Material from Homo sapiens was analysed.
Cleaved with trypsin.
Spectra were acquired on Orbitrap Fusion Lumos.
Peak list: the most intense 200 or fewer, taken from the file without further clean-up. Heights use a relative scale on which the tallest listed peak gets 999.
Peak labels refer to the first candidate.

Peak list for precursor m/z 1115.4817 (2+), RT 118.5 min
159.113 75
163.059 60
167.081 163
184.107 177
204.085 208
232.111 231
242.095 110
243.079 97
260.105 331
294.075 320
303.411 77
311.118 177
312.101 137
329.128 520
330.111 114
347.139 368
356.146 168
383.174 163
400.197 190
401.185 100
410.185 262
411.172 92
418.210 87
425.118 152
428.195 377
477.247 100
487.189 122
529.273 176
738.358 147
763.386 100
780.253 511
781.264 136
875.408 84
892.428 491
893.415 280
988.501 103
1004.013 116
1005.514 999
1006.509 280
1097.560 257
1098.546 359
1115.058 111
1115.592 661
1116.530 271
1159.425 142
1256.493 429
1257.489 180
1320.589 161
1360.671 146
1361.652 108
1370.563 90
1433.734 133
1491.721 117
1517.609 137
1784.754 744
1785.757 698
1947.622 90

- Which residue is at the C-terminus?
  Residue: aspartate (D).

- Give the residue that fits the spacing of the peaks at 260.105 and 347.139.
  Subtraction gives 87.034, which matches the residue mass of serine (S) (87.032).

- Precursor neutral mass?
  In daltons, 2228.949, from (m/z − 1.00728) × 2.

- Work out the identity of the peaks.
  y2+: 294.075
y3+: 425.118
y6+: 780.253
y9+: 1159.425
y10+: 1256.493
y12+: 1517.609
y15+: 1784.754
b2+: 260.105
b3+: 347.139
b2-H2O+: 242.095
b2-NH3+: 243.079
b3-H2O+: 329.128
b3-NH3+: 330.111
b4-H2O+: 428.195
b12-NH3+: 1320.589
a2+: 232.111
int. PEE: 356.146
int. PHEI: 477.247
int. PEEM: 487.189
int. PGIFN: 529.273
y10+ M+1: 1257.489
y15+ M+1: 1785.757

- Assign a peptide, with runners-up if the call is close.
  {"QMSVPGIFNPHEIPEEMC[Carbamidomethyl]D": "secure"}

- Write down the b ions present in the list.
  b2 and b3.

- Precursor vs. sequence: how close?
  The error is -2.3 ppm, given a calculated m/z of 1115.4843.